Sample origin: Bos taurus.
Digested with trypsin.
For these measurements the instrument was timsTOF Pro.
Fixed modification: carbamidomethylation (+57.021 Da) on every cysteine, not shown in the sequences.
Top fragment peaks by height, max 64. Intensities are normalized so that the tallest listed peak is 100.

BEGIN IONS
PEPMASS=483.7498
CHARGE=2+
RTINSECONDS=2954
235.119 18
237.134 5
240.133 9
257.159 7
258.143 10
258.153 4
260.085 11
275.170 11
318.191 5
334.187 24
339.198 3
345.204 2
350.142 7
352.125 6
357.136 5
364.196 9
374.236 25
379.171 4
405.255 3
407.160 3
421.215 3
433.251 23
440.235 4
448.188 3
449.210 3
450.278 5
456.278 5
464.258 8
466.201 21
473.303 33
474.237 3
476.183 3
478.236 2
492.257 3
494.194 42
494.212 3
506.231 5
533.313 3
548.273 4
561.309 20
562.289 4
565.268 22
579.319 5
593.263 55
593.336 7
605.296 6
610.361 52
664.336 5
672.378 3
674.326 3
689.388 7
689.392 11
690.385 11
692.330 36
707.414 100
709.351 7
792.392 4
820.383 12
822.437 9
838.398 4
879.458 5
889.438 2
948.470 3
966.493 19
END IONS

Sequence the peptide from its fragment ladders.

At charge 2+, a precursor m/z of 483.7498 gives a neutral mass of 965.485 Da.

y series, C-terminal end first, starting from the mass of water plus a proton (19.018):
y2 275.170: +256.152 = a gap (could be K + Q, in either order)
y3 374.236: +99.066 = V
y4 473.303: +99.067 = V
y5 610.361: +137.058 = H
y6 707.414: +97.053 = P
y7 822.437: +115.023 = D
y8 879.458: +57.021 = G
Step from the final y ion to the whole peptide (MH+): 87.03 = S

Take a proton (1.007) as the start and read the b series from the N-terminus:
b? 260.085: +259.078 = a gap that this step does not resolve
b? 357.136: +97.051 = P
b? 494.194: +137.058 = H
b? 593.263: +99.069 = V
b? 692.330: +99.067 = V
b? 820.383: +128.053 = Q
How far from the last b ion to MH+ minus water? 128.10 = K

matched_peptide = SGDPHVVQK; calculated_mass = 965.493 Da.

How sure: 99%
Peak assignments: 707.414 is y6; 593.263 is b6; 610.361 is y5; 494.194 is b5; 692.330 is b7; 473.303 is y4; 374.236 is y3; 334.187 is int PHV; 433.251 is int PHVV; 565.268 is a6; 466.201 is a5; 561.309 is int PHVVQ; 966.493 is precursor; 235.119 is int PH; 820.383 is b8; 690.385 is y6-NH3; 275.170 is y2; 260.085 is b3; 258.143 is y2-NH3; 822.437 is y7; 464.258 is int HVVQ; 593.336 is y5-NH3; 350.142 is int DPH; 257.159 is y2-H2O; 456.278 is y4-NH3; 237.134 is int HV; 879.458 is y8; 357.136 is b4; 664.336 is a7; 792.392 is a8; 440.235 is y8++; 476.183 is b5-H2O; 407.160 is int GDPH; 674.326 is b7-H2O; 449.210 is int DPHV